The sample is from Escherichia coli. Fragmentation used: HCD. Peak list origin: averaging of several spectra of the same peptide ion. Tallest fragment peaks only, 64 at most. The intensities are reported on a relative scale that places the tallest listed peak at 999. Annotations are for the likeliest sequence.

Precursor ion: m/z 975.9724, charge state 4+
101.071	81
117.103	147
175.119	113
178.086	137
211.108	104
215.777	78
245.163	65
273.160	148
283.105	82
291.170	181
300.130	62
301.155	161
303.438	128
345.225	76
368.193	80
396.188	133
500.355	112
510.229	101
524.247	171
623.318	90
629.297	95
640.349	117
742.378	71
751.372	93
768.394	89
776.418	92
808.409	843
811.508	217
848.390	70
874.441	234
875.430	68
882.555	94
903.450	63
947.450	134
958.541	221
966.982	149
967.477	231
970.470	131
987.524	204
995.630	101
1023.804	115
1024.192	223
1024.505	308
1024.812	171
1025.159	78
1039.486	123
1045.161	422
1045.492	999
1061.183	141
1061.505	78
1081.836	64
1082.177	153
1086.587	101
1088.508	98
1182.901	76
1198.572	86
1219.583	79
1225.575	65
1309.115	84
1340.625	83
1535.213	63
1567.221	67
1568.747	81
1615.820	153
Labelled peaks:
175.119	y1 +R
500.355	y4 +LVI
811.508	y7 +PVD
882.555	y8 +A
995.630	y9 +L
1568.747	y13
966.982	y16 2+ +QHV
1340.625	y22 2+
1567.221	y26 2+
1045.161	y26 3+
640.349	b6
768.394	b7 +Q
211.108	b2-NH3
396.188	b4-NH3
510.229	b5-NH3
623.318	b6-NH3
751.372	b7-NH3
300.130	QGN internal
101.071	immonium Q
967.477	y16 2+ isotope
1045.492	y26 3+ isotope
ID: VQQGNLQPDQIDEEM(+15.99)LNQHVC(+57.02)M(+15.99)HELAPVDLVIR (high, 90%)
Modified residues: oxidation on M15, carbamidomethylation on C21 and oxidation on M22; Species: Escherichia coli; Order not shown by the fragments: V1-L6, P8-I11, D12-N17, Q18-V20, C21-E24, P27-D29, L30-I32